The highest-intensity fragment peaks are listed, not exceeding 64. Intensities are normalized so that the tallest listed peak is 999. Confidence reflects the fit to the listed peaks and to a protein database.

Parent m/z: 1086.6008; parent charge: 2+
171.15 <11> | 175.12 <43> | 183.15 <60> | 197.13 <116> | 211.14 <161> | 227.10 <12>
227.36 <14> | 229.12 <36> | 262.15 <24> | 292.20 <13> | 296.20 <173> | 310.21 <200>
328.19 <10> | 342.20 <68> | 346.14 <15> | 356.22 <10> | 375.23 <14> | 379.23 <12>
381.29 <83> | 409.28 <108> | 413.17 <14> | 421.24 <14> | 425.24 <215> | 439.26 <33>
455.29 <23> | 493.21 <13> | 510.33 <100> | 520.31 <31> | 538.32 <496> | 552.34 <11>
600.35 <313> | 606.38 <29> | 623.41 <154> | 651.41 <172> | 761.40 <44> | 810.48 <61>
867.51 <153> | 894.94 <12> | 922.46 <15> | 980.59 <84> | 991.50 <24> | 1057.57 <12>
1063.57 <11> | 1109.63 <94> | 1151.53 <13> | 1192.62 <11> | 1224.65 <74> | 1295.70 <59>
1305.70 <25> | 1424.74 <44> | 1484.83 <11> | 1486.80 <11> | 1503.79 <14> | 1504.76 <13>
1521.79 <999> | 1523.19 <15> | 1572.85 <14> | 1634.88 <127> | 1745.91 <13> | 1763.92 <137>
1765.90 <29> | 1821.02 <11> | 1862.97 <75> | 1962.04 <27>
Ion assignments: y1 +R 175.12 | y2 +S 262.15 | y3 +L 375.23 | y6 +PGA 600.35 | y8 +PI 810.48 | y9 +G 867.51 | y10 +L 980.59 | y11 +E 1109.63 | y12 +D 1224.65 | y13 +A 1295.70 | y14 +E 1424.74 | y15 +P 1521.79 | y15²⁺ 761.40 | y16 +L 1634.88 | y17 +E 1763.92 | y18 +V 1862.97 | y19 +V 1962.04 | b2 +LP 211.14 | b3 +V 310.21 | b4 +V 409.28 | b5 +E 538.32 | b6 +L 651.41 | b10 1063.57 | b11 +E 1192.62 | b12 +L 1305.70 | b15 +GPI 1572.85 | y15-H2O 1503.79 | y15-NH3 1504.76 | y17-H2O 1745.91 | b3-H2O 292.20 | b5-H2O 520.31 | a2 183.15 | a4 381.29 | a5 510.33 | a6 623.41 | internal PV 197.13 | internal PE 227.10 | internal VE 229.12 | internal PVV 296.20 | internal VVE 328.19 | internal VEL 342.20 | internal PEAD 413.17 | internal PVVE 425.24 | internal VELP 439.26
Peptide matches:
1. LPVVELPEADELGPIPGALSR (99%)
Elemental formula: C98H162N24O31
Matched intensity: 94%
Bond coverage: 16 of 20
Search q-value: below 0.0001
Measured neutral mass: 2171.187 Da

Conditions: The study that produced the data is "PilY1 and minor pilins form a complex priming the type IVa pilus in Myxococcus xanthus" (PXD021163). Sample origin: Myxococcus xanthus DK 1622. The sample: strain: DK1622 derivative. The digesting enzyme was trypsin. The instrument in this experiment was Q Exactive.